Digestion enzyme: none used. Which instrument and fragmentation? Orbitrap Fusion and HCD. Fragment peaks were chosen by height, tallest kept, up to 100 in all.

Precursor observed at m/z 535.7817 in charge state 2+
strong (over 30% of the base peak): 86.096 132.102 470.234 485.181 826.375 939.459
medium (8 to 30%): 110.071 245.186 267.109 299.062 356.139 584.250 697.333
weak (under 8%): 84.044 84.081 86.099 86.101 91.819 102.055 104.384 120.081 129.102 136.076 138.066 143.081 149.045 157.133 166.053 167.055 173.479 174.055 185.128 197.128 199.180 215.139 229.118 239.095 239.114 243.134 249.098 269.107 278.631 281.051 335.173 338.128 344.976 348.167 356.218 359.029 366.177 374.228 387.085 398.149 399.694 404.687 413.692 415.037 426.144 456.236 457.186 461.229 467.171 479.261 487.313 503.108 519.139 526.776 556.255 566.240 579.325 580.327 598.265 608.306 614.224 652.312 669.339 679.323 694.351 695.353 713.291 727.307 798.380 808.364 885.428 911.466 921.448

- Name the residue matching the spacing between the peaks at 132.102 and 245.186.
  Here the gap is 113.084, a match for leucine or isoleucine (L/I) with its residue mass of 113.084.

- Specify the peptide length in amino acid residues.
  Length: 9 residues.

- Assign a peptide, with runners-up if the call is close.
  SMHEVIELL (confident)

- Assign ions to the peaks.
  84.04 (immonium E-H2O), 86.10 (immonium L/I), 102.06 (immonium E), 110.07 (immonium H), 132.10 (y1), 215.14 (int. IE-CO), 229.12 (int. EV), 239.11 (int. HE-CO), 243.13 (int. IE), 245.19 (y2), 249.10 (int. HE-H2O), 267.11 (int. HE), 269.11 (int. MH), 338.13 (b3-H2O), 348.17 (int. HEV-H2O), 356.14 (b3), 356.22 (y3-H2O), 366.18 (int. HEV), 374.23 (y3), 398.15 (int. MHE), 404.69 (b7-H2O^2), 413.69 (b7^2), 457.19 (a4), 461.23 (b8-H2O^2), 467.17 (b4-H2O), 470.23 (b8^2), 479.26 (int. HEVI), 485.18 (b4), 487.31 (y4), 526.78 (precursor-H2O^2), 556.26 (a5), 566.24 (b5-H2O), 584.25 (b5), 669.34 (a6), 679.32 (b6-H2O), 697.33 (b6), 798.38 (a7), 808.36 (b7-H2O), 826.38 (b7), 911.47 (a8), 921.45 (b8-H2O), 939.46 (b8)

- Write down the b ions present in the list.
  b3, b4, b5, b6, b7 and b8.

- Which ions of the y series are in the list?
  y1, y2, y3 and y4.

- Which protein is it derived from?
  Zinc finger protein 618 (ZNF618, Q5T7W0), residues 657 to 665.